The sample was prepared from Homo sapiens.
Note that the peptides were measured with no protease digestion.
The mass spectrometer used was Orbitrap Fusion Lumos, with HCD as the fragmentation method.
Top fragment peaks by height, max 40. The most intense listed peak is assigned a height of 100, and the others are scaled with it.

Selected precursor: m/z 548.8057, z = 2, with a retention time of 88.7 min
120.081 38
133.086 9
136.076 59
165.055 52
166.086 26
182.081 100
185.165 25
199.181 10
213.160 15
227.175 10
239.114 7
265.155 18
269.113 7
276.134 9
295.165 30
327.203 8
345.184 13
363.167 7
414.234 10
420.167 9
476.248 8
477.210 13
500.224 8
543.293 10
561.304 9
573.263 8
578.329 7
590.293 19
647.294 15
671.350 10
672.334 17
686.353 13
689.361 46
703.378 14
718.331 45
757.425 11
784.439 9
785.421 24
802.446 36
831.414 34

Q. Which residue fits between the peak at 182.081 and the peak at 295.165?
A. The interval measures 113.084 and matches leucine or isoleucine (L/I), residue mass 113.084.

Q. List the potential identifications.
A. LVNSFQLLY [confident]

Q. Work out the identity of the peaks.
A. [(182.081, "y1"), (136.076, "Y immonium"), (689.361, "b6"), (120.081, "F immonium"), (802.446, "b7"), (295.165, "y2"), (185.165, "a2"), (785.421, "b7-NH3"), (672.334, "b6-NH3"), (213.160, "b2"), (477.210, "int(NSFQ)"), (543.293, "b5-H2O"), (199.181, "int(LL-CO)"), (414.234, "b4"), (671.350, "b6-H2O"), (227.175, "int(LL)"), (561.304, "b5"), (276.134, "int(FQ)"), (784.439, "b7-H2O"), (327.203, "b3"), (476.248, "int(SFQL)"), (363.167, "int(SFQ)")]
Apparently also in the isolation window: THFNFAIVF (2+), giving y1 166.086, b2 239.114, y2 265.155, b4 500.224, b5 647.294, b6 718.331, b7 831.414